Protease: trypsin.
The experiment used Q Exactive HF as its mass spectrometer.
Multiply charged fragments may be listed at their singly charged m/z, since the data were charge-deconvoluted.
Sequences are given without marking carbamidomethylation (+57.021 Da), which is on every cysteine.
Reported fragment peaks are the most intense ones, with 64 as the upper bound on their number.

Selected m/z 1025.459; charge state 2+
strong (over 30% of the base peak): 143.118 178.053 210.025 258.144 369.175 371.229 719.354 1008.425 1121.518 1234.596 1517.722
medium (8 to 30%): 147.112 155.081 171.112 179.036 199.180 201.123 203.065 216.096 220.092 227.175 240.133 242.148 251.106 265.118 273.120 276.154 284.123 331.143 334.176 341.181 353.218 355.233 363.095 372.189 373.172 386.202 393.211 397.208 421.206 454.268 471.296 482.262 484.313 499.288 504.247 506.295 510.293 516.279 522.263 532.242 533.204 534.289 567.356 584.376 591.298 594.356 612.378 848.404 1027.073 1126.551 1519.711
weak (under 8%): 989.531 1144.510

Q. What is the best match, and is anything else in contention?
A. {"GLSDCPGELLCEGATDVEK": "99%"}

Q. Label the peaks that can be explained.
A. 147.112 is y1 | 276.154 is y2 | 591.298 is y5 | 719.354 is y7 | 848.404 is y8 | 1008.425 is y9 | 1121.518 is y10 | 1234.596 is y11 | 1517.722 is y14 | 171.112 is b2 | 258.144 is b3 | 373.172 is b4 | 533.204 is b5 | 240.133 is b3-H2O | 143.118 is a2 | 284.123 is internal-PGE | 363.095 is internal-SDC | 397.208 is internal-PGEL | 510.293 is internal-PGELL

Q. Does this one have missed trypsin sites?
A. Count: 0.

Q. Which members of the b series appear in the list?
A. b2, b3, b4 and b5.

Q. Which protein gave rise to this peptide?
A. Protein WWC2 (Wwc2, Q6NXJ0), residues 621 to 639.

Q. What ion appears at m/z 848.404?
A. The peak at m/z 848.404 is the ion y8, which here means the last 8 residues (EGATDVEK), charge 1+.